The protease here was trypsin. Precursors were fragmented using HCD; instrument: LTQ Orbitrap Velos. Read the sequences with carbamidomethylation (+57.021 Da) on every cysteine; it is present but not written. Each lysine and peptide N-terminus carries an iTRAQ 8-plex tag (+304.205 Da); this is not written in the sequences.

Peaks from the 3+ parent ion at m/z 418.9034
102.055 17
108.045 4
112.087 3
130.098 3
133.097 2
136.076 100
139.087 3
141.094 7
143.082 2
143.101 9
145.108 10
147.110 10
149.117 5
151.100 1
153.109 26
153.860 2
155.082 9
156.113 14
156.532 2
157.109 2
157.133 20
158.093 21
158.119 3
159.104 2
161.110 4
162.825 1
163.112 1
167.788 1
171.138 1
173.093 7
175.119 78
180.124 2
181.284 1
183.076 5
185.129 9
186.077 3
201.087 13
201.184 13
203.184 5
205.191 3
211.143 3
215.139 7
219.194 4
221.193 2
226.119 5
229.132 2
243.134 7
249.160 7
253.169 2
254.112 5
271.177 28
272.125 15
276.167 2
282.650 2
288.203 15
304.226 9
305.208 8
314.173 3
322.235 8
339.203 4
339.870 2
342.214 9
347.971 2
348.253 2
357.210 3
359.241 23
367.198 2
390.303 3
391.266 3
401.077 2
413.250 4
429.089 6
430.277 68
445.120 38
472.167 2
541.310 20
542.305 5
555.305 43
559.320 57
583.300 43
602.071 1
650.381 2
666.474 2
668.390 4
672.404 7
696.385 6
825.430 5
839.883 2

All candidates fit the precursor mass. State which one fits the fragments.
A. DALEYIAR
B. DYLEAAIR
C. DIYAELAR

Best fit: B
Matched b and y ions: 3 for A, 10 for B and 5 for C.

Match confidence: 0.99
Explained peaks:
* 102.055 = imm E
* 112.087 = imm R-NH3
* 136.076 = imm Y
* 143.082 = internal AA
* 157.109 = y1-H2O
* 157.133 = internal AI-CO
* 158.093 = y1-NH3
* 173.093 = internal EA-CO
* 175.119 = y1
* 180.124 = y3²⁺
* 183.076 = internal EA-H2O
* 185.129 = internal AI
* 201.087 = internal EA
* 215.139 = internal LE-CO
* 243.134 = internal LE
* 254.112 = internal EAA-H2O
* 271.177 = y2-NH3
* 272.125 = internal EAA
* 288.203 = y2
* 305.208 = intact tag
* 314.173 = internal LEA
* 342.214 = y3-NH3
* 359.241 = y3
* 413.250 = y4-NH3
* 430.277 = y4
* 541.310 = y5-H2O
* 542.305 = y5-H2O M+1
* 555.305 = a2
* 559.320 = y5
* 583.300 = b2
* 668.390 = a3
* 672.404 = y6
* 696.385 = b3
* 825.430 = b4